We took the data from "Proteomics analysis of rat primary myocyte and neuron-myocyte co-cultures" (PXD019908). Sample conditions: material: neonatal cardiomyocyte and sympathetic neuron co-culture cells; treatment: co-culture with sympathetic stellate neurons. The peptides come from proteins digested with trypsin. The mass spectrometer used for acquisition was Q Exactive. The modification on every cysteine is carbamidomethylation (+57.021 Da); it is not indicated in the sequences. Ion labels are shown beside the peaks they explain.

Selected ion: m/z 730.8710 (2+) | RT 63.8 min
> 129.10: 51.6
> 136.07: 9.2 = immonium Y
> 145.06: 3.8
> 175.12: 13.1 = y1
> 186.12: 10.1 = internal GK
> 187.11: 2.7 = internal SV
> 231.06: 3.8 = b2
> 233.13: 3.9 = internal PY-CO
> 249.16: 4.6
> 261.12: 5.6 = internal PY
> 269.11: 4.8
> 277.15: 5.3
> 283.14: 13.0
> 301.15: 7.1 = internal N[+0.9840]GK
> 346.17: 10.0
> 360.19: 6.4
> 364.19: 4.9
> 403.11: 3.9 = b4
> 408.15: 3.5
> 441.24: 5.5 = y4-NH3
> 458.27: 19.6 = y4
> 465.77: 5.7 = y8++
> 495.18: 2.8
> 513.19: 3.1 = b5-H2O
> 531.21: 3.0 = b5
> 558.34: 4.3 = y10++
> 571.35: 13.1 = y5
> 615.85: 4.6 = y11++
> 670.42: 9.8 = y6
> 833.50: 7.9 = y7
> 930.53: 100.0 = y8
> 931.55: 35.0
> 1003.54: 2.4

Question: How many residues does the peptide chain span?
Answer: Residue count: 13.

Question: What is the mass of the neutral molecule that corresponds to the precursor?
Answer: The value is 1459.727 Da, the product of (m/z − 1.00728) and 2.

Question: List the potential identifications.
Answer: {"DDN[+0.9840]GKPYVLPSVR": "confident, 99%"}

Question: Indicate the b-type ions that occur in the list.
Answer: b2, b4 and b5.